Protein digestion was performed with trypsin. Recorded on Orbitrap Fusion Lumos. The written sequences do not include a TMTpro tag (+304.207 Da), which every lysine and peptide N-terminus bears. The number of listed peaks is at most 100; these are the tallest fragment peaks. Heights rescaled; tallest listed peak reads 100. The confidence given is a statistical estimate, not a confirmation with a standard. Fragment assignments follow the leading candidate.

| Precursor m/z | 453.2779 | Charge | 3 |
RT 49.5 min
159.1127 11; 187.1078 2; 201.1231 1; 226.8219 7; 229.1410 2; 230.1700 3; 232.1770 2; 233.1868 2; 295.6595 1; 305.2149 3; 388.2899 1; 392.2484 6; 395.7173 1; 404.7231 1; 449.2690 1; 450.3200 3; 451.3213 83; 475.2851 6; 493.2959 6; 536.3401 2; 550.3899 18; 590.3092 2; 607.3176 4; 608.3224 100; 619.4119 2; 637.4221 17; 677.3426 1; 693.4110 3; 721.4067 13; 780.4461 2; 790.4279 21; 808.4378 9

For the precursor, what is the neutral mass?
In daltons, 1356.812, from (m/z − 1.00728) × 3.

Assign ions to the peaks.
451.3213 [y1] | 550.3899 [y2] | 637.4221 [y3] | 392.2484 [b1] | 493.2959 [b2] | 608.3224 [b3] | 721.4067 [b4] | 808.4378 [b5] | 619.4119 [y3-H2O] | 475.2851 [b2-H2O] | 590.3092 [b3-H2O] | 790.4279 [b5-H2O] | 693.4110 [a4] | 780.4461 [a5] | 159.1127 [int. SV-CO] | 187.1078 [int. SV] | 201.1231 [int. IS] | 305.2149 [whole tag]

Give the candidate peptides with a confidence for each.
1) STDISVK (0.99)

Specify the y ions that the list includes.
y1, y2 and y3.

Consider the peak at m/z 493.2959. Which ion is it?
The ion observed at m/z 493.2959 is b2. It represents the first 2 residues (ST), charge 1+.

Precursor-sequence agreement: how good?
Using the theoretical m/z of 453.2776, one obtains an error of +0.7 ppm.